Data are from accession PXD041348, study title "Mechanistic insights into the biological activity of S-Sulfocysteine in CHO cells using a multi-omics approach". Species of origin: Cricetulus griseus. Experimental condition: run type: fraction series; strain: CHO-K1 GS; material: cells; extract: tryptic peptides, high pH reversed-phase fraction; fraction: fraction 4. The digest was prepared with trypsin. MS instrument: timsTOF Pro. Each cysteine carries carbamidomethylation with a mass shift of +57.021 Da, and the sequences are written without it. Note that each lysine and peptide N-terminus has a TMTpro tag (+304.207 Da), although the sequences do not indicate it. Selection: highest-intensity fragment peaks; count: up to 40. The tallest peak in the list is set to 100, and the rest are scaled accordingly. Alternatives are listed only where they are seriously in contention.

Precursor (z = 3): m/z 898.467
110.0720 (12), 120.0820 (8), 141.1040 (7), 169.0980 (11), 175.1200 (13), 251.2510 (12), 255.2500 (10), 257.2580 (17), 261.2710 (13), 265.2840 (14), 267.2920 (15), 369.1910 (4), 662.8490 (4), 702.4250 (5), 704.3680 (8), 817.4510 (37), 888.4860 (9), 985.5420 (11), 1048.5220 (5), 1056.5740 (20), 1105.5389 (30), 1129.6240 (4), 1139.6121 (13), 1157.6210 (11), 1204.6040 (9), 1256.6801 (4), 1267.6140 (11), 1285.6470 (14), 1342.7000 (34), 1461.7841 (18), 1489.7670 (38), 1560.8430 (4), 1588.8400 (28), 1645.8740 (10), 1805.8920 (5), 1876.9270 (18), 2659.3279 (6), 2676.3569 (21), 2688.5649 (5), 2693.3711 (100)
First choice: FLHDPAATQGFVGCALSSNIQR (0.99)
PTMs: only the fixed ones
Monoisotopic mass: 2692.3716 Da
Cleavages seen: 13 of 21
Order taken from the database: F1-H3, P5-A6, Q9-G10, S17-Q21
Fragment annotation: y1 = 175.1200, y6 = 704.3680, y8 = 888.4860, y9 = 1048.5220, y10 = 1105.5389, y11 = 1204.6040, b3 = 702.4250, b4 = 817.4510, b6 = 985.5420, b7 = 1056.5740, b8 = 1157.6210, b10 = 1342.7000, b11 = 1489.7670, b12 = 1588.8400, b13 = 1645.8740, b14 = 1805.8920, b15 = 1876.9270, b8-18 = 1139.6121, b10-18^2 = 662.8490, a8 = 1129.6240, a11 = 1461.7841, a12 = 1560.8430, parent = 2693.3711, int. PA = 169.0980, Imm-H = 110.0720, Imm-F = 120.0820